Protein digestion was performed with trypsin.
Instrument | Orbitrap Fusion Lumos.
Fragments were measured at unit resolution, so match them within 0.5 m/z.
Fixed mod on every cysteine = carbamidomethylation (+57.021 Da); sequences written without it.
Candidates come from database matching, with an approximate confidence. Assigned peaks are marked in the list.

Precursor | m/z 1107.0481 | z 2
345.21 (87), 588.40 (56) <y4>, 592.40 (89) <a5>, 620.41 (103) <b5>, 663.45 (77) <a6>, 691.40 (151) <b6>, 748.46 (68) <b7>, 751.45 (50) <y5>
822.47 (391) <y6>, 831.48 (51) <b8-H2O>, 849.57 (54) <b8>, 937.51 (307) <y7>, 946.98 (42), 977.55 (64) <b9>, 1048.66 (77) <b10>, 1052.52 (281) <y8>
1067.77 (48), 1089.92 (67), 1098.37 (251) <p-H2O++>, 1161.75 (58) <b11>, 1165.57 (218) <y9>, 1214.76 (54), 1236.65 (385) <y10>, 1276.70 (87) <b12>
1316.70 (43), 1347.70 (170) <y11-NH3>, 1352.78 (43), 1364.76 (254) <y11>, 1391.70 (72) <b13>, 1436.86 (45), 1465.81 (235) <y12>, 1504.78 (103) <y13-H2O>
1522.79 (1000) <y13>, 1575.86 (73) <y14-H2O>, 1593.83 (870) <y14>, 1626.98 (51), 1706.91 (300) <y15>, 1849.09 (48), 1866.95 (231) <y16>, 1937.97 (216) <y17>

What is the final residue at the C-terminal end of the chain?
Arginine [R].

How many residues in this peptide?
Its length is 19 residues.

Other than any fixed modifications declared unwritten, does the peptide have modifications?
Nope.

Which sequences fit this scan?
- KFACLAGTQAIDDAYNWIR: near certain, 99%

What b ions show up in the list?
b5, b6, b7, b8, b9, b10, b11, b12 and b13.

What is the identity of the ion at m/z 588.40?
The identity of the m/z 588.40 peak is y4: the last 4 residues (NWIR), charge 1+.

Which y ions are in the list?
y4, y5, y6, y7, y8, y9, y10, y11, y12, y13, y14, y15, y16 and y17.